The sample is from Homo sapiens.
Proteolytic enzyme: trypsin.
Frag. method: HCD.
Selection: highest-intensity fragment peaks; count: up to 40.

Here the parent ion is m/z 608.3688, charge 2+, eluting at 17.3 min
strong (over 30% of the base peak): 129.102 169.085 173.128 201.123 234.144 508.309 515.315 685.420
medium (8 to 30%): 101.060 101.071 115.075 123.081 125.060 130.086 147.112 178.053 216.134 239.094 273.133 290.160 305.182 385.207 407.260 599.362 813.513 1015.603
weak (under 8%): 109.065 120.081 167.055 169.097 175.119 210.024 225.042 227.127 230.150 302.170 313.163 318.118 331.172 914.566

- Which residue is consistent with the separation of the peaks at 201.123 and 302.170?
  The separation is 101.047, consistent with threonine (T) at residue mass 101.048.

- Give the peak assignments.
  - 129.102: y1-H2O
- 130.086: y1-NH3
- 147.112: y1
- 173.128: a2
- 201.123: b2
- 216.134: y2-H2O
- 230.150: internal TK
- 234.144: y2
- 302.170: b3
- 305.182: y3
- 385.207: b4-H2O
- 407.260: y8 2+
- 508.309: y10 2+
- 515.315: y5
- 599.362: p-H2O 2+
- 685.420: y7
- 813.513: y8
- 914.566: y9
- 1015.603: y10

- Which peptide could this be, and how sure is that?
  * TVTTKGLPLASK (near certain)

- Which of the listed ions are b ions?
  b2 and b3.